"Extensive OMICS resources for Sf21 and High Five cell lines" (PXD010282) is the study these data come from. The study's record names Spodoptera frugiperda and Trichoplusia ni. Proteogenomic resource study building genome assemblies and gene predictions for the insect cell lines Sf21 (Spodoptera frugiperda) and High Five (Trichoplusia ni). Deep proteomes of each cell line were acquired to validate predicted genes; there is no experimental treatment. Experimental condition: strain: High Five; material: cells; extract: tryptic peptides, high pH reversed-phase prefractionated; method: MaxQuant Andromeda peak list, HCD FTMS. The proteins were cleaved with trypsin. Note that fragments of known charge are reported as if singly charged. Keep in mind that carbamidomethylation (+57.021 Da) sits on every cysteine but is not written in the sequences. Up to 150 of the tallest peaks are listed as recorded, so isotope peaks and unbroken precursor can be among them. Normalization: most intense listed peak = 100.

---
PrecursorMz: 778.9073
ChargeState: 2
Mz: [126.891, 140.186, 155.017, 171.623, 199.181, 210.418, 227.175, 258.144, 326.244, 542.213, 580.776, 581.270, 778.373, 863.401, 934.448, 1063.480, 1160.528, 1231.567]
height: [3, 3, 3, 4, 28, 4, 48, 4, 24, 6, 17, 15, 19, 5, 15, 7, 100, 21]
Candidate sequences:
  LLVAPEADELTEEK - fairly high, 90%
Protein match: Microtubule-associated protein futsch-like (LOC113493773, A0A7E5VH64) | Residues: 8002-8015 | Protein's organism: Trichoplusia ni
Matched peaks: 199.181 is a2; 227.175 is b2; 258.144 is y2-H2O; 326.244 is b3; 542.213 is int(PEADE); 580.776 is y10++; 863.401 is y7; 934.448 is y8; 1063.480 is y9; 1160.528 is y10; 1231.567 is y11